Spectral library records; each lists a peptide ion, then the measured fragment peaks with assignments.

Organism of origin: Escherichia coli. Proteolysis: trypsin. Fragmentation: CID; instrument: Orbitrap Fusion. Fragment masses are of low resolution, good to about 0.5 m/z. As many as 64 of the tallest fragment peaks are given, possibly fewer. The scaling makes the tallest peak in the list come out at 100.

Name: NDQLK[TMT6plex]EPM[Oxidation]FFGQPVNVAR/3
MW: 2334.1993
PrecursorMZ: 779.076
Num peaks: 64
472.24 4
488.09 4
601.34 5
655.25 17 y6
656.22 9 y6 isotope
658.01 5
675.33 9 b9++
690.31 100 y12++
692.09 9
703.03 4
716.57 5
726.64 3
734.82 5
739.74 4
748.61 16 b10++
749.39 4
750.06 4
752.71 8
758.34 19
759.47 8
764.63 24
766.13 6
767.81 16 b11-H2O++
768.80 18
770.42 9
823.69 5
828.42 4 b5
833.22 4
840.50 16 y8
841.28 11
841.89 10
858.64 4
868.45 53
869.43 11
870.75 4
886.48 8
892.06 4
897.09 4
903.26 4
904.35 4
906.99 3
913.54 4
930.07 4
933.40 10 y14++
939.87 6
948.60 4
956.46 4
957.44 23 b6
958.48 15 b6 isotope
959.55 5
986.12 6
987.48 5 y9
988.48 4 y9 isotope
990.67 5
1045.34 4
1046.54 4
1070.56 4
1081.12 4 b17++
1086.50 6
1089.43 4
1134.66 5 y10
1199.55 7
1378.74 5 y12
1399.62 10
Conf.: confident, 98%

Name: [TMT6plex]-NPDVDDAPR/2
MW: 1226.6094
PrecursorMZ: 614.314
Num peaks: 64
175.06 5 y1
230.14 10
255.04 5 y2-NH3
272.10 4 y2
343.19 65 y3
344.11 20
447.32 9
458.14 52 y4
459.23 6 y4 isotope
516.19 5
531.12 4
536.52 4
541.18 6
542.23 5
550.46 4
554.41 6
556.33 31 b3
557.30 4 b3 isotope
560.66 4
562.01 16
565.20 6
569.01 10
570.12 8
571.40 9
577.63 7
579.97 5
581.61 77
583.21 22
584.29 9
585.40 11
586.67 12
589.76 7
591.21 9
592.07 21
593.16 7
596.32 14
597.30 23
598.18 14
599.15 5
599.91 5
600.75 5
602.41 6
602.97 5
605.49 96 p-H2O++
608.20 4
655.37 5 b4
672.30 25 y6
673.25 5 y6 isotope
739.35 7
763.55 5
770.31 64 b5
771.35 9 b5 isotope
834.41 4
838.39 4
884.36 27 y8
885.36 100 b6
886.18 14 b6 isotope
887.09 5
956.40 13 b7
981.41 4
998.45 6
1052.34 4
1053.39 5 b8
1069.48 35
Conf.: confident, 99%